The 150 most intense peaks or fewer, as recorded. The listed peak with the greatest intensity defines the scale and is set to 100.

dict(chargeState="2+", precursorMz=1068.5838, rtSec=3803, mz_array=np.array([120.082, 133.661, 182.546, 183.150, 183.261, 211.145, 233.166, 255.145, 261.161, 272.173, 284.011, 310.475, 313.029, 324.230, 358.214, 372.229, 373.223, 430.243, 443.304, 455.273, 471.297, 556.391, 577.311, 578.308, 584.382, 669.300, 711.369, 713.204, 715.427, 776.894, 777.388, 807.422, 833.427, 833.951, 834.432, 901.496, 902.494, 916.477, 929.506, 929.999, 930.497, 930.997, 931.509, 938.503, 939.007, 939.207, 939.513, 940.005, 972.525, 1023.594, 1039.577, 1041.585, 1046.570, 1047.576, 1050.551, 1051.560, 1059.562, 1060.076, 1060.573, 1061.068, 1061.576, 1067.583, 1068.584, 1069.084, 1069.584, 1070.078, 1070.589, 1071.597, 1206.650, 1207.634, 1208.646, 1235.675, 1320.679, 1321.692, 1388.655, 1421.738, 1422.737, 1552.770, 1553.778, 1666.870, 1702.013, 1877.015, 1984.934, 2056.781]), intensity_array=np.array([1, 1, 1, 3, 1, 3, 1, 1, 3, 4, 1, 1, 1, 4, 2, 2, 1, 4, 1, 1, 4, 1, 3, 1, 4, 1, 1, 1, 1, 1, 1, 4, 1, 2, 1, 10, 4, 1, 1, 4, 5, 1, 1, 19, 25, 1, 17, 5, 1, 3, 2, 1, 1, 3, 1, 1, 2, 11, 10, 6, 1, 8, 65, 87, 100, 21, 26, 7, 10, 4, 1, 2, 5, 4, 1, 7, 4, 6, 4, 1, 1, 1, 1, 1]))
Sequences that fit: {"FLPLLMTNHPAPNLFGTPR": "99%"}
Mods: none; Chemical formula: C100H154N26O24S; Precursor mass error: +8.4 ppm; Cleavages seen: 13 of 18; Protein: DNA polymerase epsilon subunit 2 (POLE2, P56282); Location: 106-124; Organism: Homo sapiens; Order taken from the database: F1-L2, H9-P10, P12-L14, P18-R19
Identified fragments: 1069.58 is precursor^2+ 2nd isotope, 1069.08 is precursor^2+ isotope, 1068.58 is precursor^2+, 939.01 is y17^2+ isotope, 1070.08 is precursor^2+ 3rd isotope, 938.50 is y17^2+, 939.51 is y17^2+ 2nd isotope, 1060.08 is precursor-17^2+, 1060.57 is precursor-17^2+ isotope, 901.50 is y8, 1206.65 is y11, 1421.74 is y13, 1552.77 is y14, 1061.07 is precursor-17^2+ 2nd isotope, 930.50 is b8, 1320.68 is y12, 1553.78 is y14 isotope, 902.49 is y8 isotope, 1422.74 is y13 isotope, 471.30 is b4, 272.17 is y2, 324.23 is internal-LPL, 930.00 is y17-17^2+, 584.38 is b5, 430.24 is y4, 1321.69 is y12 isotope, 211.15 is internal-LP, 183.15 is internal-LP-28, 577.31 is y5, 261.16 is b2, 358.21 is b3, 1059.56 is precursor-18^2+, 1235.68 is b11, 931.51 is b8 isotope, 1061.58 is precursor-17^2+ 3rd isotope, 373.22 is y3, 776.89 is y14^2+, 715.43 is b6, 1051.56 is y10-18, 711.37 is y13^2+, 1050.55 is b9-17, 443.30 is a4, 255.15 is y2-17, 972.53 is y9, 833.43 is y15^2+, 929.51 is y17-18^2+, 556.39 is a5, 120.08 is F immonium, 455.27 is internal-PLLM, 233.17 is a2

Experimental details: Sample organism: Homo sapiens. Cleaved with trypsin. Fragmentation was done with HCD.